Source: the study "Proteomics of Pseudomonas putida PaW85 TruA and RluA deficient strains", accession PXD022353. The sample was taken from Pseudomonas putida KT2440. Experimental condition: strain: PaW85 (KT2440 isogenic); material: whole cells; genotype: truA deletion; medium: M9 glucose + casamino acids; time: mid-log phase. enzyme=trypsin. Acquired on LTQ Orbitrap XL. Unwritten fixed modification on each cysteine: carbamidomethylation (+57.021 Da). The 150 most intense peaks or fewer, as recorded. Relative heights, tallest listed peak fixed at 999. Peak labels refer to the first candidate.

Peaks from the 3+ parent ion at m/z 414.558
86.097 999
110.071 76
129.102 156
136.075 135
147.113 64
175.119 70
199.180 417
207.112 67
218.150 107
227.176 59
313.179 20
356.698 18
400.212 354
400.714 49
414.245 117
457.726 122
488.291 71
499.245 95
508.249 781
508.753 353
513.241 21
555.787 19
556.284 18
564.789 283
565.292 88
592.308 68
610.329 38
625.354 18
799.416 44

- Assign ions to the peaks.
  86.097 = immonium L/I, 508.249 = y9^2, 199.180 = a2, 400.212 = y7^2, 508.753 = y9^2 isotope, 564.789 = y10^2, 457.726 = y8^2, 499.245 = y9-H2O^2, 565.292 = y10^2 isotope, 110.071 = immonium H, 488.291 = y4, 175.119 = y1, 227.176 = b2, 400.714 = y7^2 isotope, 799.416 = y7, 313.179 = y5^2, 555.787 = y10-H2O^2, 556.284 = y10-H2O^2 isotope, 625.354 = y5, 356.698 = y6^2

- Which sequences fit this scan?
  ILTDSSHNKAR [near certain]

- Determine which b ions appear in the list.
  b2.

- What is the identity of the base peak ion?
  The peak at m/z 86.097 is immonium L/I: the immonium ion of leucine or isoleucine.

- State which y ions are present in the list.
  y1, y4, y5, y6, y7, y8, y9 and y10.

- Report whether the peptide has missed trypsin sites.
  Total missed: 1 (after K9).